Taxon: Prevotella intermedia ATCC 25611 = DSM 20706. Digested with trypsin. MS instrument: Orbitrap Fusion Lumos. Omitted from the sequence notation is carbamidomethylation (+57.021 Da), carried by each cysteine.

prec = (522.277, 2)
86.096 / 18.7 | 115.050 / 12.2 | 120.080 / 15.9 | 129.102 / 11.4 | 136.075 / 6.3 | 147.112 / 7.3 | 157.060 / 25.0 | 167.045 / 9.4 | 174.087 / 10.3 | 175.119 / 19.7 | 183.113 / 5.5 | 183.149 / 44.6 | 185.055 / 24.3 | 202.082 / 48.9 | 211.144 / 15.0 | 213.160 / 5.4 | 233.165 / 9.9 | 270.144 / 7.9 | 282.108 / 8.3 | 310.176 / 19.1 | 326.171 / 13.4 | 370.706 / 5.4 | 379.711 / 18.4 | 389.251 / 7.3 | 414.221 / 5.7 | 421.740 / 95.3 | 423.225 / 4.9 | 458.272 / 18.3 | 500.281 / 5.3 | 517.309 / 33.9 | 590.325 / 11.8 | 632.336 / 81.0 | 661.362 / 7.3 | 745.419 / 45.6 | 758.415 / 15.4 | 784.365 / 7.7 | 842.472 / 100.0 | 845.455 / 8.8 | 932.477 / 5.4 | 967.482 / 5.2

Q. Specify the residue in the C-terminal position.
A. It is arginine (R).

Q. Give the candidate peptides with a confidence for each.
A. SNPLDQTLR (prob. 0.99)

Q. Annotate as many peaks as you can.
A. y1 (175.119), y3 (389.251), y4 (517.309), y5 (632.336), y6 (745.419), y7 (842.472), y7 2+ (421.740), b2 (202.082), y4-NH3 (500.281), b2-NH3 (185.055), b3-NH3 (282.108), a2 (174.087), internal-PL-CO (183.149), internal-PL (211.144), internal-PLD (326.171), imm. L/I (86.096)

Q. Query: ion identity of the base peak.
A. The signal at m/z 842.472 is annotated y7: the last 7 residues (PLDQTLR), charge 1+.

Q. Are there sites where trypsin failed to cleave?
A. It has none.

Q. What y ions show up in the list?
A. y1, y3, y4, y5, y6 and y7.

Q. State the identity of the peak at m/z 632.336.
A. m/z 632.336 corresponds to y5, i.e. the last 5 residues (DQTLR), charge 1+.